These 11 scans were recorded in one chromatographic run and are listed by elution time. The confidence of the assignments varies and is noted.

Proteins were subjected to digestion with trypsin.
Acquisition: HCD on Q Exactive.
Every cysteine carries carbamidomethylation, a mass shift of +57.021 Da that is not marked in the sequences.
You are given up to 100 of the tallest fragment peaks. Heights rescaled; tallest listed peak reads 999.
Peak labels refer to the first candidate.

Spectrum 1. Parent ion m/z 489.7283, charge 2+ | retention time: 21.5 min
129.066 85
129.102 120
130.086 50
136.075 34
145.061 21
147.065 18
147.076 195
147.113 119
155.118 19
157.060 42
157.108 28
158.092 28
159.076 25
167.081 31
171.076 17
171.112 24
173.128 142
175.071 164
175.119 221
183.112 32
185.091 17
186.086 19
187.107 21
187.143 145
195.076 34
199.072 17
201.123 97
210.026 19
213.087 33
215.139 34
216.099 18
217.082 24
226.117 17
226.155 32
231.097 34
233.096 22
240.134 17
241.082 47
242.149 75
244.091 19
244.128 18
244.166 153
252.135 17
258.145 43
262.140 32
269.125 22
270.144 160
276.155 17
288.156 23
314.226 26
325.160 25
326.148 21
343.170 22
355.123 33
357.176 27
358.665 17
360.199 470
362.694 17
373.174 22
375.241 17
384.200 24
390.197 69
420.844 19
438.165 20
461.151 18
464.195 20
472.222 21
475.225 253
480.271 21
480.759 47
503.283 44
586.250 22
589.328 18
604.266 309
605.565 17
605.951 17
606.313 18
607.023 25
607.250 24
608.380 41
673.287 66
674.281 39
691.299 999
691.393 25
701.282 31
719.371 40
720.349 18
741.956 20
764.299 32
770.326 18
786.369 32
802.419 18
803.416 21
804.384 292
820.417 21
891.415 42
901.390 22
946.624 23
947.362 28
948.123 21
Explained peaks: a2 (147.076), b2-H2O (157.060), y1-H2O (157.108), y1-NH3 (158.092), int(SL-CO) (173.128), b2 (175.071), y1 (175.119), int(SL-H2O) (183.112), int(GQ) (186.086), int(SE-H2O) (199.072), int(SL) (201.123), int(SE) (217.082), b3-H2O (270.144), b3 (288.156), y3-NH3 (343.170), b4-H2O (357.176), y3 (360.199), y4 (475.225), y5 (604.266), y6-H2O (673.287), y6 (691.299), y7-H2O (786.369), y7 (804.384), y8 (891.415)
Candidates: {"SSLSEDGQR": "99%"}
Precursor mass error: +0.7 ppm | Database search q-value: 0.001

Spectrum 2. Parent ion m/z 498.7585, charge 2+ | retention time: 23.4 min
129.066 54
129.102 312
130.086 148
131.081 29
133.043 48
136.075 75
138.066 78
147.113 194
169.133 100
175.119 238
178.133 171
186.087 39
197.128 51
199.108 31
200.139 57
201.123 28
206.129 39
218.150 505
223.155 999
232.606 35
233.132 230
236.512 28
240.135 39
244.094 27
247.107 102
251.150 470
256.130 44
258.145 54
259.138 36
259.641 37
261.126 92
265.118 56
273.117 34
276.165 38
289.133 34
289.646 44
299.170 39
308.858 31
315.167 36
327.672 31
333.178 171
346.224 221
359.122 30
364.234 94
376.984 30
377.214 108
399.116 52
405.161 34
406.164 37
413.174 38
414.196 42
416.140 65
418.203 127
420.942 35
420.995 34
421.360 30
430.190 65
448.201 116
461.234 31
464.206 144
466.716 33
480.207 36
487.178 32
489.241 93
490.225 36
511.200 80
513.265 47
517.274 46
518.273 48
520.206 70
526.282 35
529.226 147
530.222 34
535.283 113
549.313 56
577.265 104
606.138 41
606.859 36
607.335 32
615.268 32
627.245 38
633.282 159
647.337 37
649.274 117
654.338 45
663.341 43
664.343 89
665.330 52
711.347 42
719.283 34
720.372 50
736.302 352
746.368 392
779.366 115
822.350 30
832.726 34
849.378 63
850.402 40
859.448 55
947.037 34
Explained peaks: y1-H2O (129.102), y1-NH3 (130.086), y1 (147.113), int(GQ) (186.087), y2-H2O (200.139), y2-NH3 (201.123), y2 (218.150), a2 (223.155), int(QD) (244.094), b2 (251.150), int(IGQ) (299.170), y3-H2O (315.167), y3 (333.178), b3-H2O (346.224), int(QDN[Deamidated]) (359.122), b3 (364.234), int(IGQD) (414.196), int(GQDN[Deamidated]) (416.140), y4-H2O (430.190), y4 (448.201), b5 (549.313), y6-H2O (615.268), y6 (633.282), b6 (664.343), y7 (746.368), b7 (779.366), b8 (850.402), y8 (859.448)
Candidates: {"HIIGQDN[Deamidated]AK": "99%"}
Precursor mass error: -1.2 ppm | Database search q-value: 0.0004

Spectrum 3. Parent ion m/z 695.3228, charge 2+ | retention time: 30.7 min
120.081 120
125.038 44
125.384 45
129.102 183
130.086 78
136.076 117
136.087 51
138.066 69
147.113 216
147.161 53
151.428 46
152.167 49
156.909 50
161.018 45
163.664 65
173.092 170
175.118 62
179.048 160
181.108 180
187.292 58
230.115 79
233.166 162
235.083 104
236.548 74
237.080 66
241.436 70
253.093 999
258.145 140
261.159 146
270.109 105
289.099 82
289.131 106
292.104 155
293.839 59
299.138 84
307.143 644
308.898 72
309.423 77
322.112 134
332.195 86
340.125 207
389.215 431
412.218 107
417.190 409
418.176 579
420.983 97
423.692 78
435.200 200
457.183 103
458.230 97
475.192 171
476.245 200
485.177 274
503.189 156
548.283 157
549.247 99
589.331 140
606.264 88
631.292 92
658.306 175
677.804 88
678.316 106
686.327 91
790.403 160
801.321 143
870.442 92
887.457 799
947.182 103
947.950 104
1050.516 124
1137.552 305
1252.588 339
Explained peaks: y1-H2O (129.102), y1-NH3 (130.086), Imm-Y (136.076), y1 (147.113), b2-H2O (235.083), b2 (253.093), y2-NH3 (258.145), int(P[Oxidation]AN) (299.138), b3-H2O (322.112), y3 (332.195), b3 (340.125), y4 (389.215), int(P[Oxidation]ANL) (412.218), y5-H2O (458.230), a4 (475.192), y5 (476.245), b4-H2O (485.177), b4 (503.189), y6 (589.331), prec-H2O^2 (686.327), b7 (801.321), y9-NH3 (870.442), y9 (887.457), y10 (1050.516), y11 (1137.552), y12 (1252.588)
Candidates: {"HDSYP[Oxidation]ANLSGGQK": "65%"}

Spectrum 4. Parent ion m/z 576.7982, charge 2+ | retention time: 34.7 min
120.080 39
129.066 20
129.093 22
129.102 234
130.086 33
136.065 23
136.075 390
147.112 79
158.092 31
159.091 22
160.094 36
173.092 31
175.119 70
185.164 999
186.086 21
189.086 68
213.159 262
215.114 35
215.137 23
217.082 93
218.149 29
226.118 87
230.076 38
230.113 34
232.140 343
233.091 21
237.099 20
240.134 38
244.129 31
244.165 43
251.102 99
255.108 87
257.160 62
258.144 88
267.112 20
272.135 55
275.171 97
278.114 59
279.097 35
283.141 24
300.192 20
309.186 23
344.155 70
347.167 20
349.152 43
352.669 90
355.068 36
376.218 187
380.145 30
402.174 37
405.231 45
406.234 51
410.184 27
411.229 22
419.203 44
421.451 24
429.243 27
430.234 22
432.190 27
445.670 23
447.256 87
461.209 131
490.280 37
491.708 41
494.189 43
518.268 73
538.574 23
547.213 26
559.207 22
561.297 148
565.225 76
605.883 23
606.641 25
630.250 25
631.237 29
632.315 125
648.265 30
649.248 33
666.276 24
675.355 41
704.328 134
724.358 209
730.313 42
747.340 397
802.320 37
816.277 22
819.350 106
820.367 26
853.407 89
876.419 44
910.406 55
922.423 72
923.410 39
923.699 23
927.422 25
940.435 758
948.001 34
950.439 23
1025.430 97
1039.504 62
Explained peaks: no ion series assigned
Candidates: unknown

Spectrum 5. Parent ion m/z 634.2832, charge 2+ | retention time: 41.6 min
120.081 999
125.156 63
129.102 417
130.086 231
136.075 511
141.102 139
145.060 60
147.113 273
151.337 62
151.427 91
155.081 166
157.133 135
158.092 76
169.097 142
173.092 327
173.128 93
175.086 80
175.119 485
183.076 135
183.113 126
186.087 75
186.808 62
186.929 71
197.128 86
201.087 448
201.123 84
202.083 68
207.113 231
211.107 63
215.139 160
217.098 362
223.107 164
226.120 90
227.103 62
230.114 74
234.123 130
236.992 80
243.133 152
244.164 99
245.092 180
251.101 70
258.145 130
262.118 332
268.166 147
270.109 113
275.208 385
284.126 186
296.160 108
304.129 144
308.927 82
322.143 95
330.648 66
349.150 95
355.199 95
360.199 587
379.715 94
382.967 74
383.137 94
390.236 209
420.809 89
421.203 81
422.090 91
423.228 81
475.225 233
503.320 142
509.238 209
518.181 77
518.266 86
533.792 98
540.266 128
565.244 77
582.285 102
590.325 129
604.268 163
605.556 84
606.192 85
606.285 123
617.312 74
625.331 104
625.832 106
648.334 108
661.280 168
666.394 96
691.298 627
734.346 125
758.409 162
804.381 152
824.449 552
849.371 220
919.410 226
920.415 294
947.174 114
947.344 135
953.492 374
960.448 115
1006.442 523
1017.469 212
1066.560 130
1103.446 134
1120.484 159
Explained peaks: Imm-F (120.081), y1-NH3 (158.092), y1 (175.119), a2 (234.123), b2-NH3 (245.092), b2 (262.118), b3 (349.150), y3 (360.199), y4 (475.225), y5 (604.268), y6 (691.298), y7 (804.381), y8 (919.410), y9 (1006.442), y10 (1120.484)
Candidates: {"FNSS[Formyl]LSEDGQR": "90%"}
Precursor mass error: +3.3 ppm | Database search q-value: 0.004

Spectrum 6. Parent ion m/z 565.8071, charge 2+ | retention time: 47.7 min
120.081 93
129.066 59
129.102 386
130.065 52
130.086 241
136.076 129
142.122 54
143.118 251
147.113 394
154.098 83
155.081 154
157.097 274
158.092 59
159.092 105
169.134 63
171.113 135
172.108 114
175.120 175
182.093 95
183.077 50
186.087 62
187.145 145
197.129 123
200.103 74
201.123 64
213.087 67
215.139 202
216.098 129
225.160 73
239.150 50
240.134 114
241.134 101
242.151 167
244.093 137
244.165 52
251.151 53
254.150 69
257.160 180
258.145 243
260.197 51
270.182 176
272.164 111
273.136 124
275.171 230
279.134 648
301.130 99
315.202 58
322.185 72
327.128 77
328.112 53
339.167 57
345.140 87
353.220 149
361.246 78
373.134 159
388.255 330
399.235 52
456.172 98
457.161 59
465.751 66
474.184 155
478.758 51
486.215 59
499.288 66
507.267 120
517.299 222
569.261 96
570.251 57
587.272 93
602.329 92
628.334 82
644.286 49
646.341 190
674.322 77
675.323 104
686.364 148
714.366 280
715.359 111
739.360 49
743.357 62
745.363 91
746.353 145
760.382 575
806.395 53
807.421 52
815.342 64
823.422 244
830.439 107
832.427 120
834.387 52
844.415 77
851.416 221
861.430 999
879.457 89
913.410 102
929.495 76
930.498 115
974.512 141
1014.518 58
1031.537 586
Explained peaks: no ion series assigned
Candidates: unknown

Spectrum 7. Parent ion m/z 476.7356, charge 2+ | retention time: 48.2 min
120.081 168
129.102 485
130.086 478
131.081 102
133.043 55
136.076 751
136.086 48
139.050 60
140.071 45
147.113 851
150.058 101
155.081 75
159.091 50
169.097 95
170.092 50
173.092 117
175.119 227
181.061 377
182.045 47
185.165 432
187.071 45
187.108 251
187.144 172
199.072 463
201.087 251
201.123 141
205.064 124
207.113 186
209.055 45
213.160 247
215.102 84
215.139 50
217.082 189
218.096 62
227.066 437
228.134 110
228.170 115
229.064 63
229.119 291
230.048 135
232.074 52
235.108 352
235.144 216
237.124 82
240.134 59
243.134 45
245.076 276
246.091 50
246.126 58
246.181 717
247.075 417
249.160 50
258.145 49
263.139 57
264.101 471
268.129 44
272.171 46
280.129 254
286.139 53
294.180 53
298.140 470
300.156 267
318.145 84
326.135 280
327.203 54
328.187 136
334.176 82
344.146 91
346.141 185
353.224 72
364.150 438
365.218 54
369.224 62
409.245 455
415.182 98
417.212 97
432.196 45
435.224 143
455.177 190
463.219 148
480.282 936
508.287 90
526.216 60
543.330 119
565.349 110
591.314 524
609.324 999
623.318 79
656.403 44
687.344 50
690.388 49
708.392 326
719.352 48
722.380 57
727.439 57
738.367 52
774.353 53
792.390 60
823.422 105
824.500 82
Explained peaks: y1-H2O (129.102), y1-NH3 (130.086), Imm-Y (136.076), y1 (147.113), a2 (217.082), b2-H2O (227.066), y2-H2O (228.170), b2 (245.076), y2 (246.181), int(VQ[Deamidated]A) (300.156), b3-H2O (326.135), int(AYV) (334.176), b3 (344.146), int(Q[Deamidated]AY) (364.150), y3 (409.245), int(DVQ[Deamidated]A) (415.182), b4-H2O (455.177), int(VQ[Deamidated]AY) (463.219), y4 (480.282), b5-H2O (526.216), y5 (609.324), y6 (708.392), y7 (823.422)
Candidates: {"EDVQ[Deamidated]AYVK": "99%"}
Precursor mass error: +1.8 ppm | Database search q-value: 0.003

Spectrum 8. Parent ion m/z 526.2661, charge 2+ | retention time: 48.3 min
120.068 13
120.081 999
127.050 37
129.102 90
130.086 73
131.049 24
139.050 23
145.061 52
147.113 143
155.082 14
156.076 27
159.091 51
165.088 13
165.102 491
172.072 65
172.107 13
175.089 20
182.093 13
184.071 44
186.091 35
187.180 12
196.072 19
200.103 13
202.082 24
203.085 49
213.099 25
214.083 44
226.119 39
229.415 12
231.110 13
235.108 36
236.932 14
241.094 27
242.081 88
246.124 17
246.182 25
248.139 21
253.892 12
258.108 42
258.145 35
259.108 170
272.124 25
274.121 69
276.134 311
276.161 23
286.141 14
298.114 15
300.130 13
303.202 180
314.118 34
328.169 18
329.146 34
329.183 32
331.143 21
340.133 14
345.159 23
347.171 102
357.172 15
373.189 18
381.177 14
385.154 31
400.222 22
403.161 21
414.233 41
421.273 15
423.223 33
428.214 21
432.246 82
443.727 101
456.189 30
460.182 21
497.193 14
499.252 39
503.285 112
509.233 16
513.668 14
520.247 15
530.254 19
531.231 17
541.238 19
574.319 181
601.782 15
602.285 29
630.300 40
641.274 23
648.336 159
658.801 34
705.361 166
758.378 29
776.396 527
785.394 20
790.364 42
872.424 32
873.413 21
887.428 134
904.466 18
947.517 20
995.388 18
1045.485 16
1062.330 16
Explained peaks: no ion series assigned
Candidates: none found

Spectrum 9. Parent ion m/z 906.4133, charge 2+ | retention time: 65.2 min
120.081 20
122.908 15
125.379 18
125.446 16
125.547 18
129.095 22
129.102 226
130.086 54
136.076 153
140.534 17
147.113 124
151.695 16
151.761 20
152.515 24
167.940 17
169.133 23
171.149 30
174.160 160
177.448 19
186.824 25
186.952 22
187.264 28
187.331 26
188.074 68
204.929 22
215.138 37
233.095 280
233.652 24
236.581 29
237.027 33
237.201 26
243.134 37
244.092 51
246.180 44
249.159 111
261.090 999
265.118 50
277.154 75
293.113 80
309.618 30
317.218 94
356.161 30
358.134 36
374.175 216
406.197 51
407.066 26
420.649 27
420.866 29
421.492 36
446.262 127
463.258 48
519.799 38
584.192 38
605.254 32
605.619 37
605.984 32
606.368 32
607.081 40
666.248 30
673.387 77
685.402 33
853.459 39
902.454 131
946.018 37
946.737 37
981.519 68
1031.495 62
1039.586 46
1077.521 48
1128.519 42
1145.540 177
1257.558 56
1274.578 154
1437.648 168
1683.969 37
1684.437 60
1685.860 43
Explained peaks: y1-H2O (129.102), y1-NH3 (130.086), Imm-Y (136.076), y1 (147.113), int(EI-CO) (215.138), a2 (233.095), int(EI) (243.134), int(EN) (244.092), int(IY-CO) (249.159), b2 (261.090), int(YE-CO) (265.118), int(IY) (277.154), int(YE) (293.113), b3-H2O (356.161), int(NEN) (358.134), b3 (374.175), int(EIY) (406.197), y4 (446.262), y6 (673.387), y8 (902.454), y9 (1031.495), y10-NH3 (1128.519), y10 (1145.540), y11-NH3 (1257.558), y11 (1274.578), y12 (1437.648)
Candidates: {"MEIYENENDQVDAIK isolated at M+1": "99%"}
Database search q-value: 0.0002

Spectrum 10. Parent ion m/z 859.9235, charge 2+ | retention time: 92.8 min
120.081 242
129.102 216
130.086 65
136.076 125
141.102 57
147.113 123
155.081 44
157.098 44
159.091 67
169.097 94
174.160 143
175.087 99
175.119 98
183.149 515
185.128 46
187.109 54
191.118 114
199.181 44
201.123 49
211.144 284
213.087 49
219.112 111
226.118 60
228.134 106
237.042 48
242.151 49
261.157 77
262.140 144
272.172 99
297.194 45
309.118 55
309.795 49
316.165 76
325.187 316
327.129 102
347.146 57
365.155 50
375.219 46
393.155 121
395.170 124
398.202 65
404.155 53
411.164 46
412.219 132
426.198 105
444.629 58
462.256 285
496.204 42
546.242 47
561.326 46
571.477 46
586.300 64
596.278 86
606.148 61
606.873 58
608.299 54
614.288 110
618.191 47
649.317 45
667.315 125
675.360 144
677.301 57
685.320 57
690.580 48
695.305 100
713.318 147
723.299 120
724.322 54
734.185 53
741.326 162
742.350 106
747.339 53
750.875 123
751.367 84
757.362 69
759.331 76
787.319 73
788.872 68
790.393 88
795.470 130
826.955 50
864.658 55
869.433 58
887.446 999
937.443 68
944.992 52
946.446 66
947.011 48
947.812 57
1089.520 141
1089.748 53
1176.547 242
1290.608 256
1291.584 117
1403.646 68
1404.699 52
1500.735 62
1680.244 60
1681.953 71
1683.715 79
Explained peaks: Imm-F (120.081), y1-H2O (129.102), y1-NH3 (130.086), y1 (147.113), Imm-W (159.091), a2 (191.118), b2 (219.112), y2 (262.140), b3 (316.165), int(PLN) (325.187), int(PDN) (327.129), y3 (375.219), int(NSW[Oxidation]) (404.155), int(PLNS) (412.219), int(PDNV) (426.198), y4 (462.256), y5 (561.326), int(PLNSW[Oxidation]) (614.288), y6 (675.360), y13-NH3^2 (742.350), y13^2 (750.875), y7 (790.393), y8-H2O (869.433), y8 (887.446), y9 (1089.520), y10 (1176.547), y13 (1500.735)
Candidates: {"FAPLNSW[Oxidation]PDNVSLDK": "90%"}
Precursor mass error: +0.8 ppm | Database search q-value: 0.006

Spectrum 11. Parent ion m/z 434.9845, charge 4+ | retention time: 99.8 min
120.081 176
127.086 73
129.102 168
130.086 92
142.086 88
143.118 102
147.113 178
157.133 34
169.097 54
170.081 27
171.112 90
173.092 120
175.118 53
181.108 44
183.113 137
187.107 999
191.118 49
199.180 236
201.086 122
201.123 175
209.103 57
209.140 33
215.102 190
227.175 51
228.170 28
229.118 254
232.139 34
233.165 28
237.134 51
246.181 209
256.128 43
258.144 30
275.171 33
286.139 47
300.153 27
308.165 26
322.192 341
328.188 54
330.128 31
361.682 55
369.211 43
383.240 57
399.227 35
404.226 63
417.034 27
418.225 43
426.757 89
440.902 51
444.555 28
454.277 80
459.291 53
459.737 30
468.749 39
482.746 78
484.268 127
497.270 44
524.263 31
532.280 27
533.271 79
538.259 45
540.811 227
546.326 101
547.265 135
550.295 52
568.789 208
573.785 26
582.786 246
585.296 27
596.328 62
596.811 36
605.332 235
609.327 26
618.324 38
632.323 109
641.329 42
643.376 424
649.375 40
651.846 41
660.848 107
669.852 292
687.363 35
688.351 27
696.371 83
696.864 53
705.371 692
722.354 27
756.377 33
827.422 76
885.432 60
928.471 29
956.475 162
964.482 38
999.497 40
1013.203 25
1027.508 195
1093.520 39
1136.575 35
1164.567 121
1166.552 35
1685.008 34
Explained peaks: y1-H2O (129.102), y1-NH3 (130.086), y1 (147.113), a2 (201.123), y2-H2O (228.170), b2 (229.118), y2 (246.181), int(DVA) (286.139), int(VAE) (300.153), b3 (328.188), int(AEE) (330.128), y3 (383.240), b4 (399.227), y7^2 (426.757), y4 (454.277), y8^2 (484.268), y9^2 (540.811), y10-H2O^2 (596.328), y10^2 (605.332), y11-H2O^2 (660.848), y11^2 (669.852), y12-H2O^2 (696.371), y12-NH3^2 (696.864), y12^2 (705.371)
Candidates: {"IDVAEELDRLD[Methyl]AHVK": "65%", "IDVAEELDR[Methyl]LDAHVK": "20%"}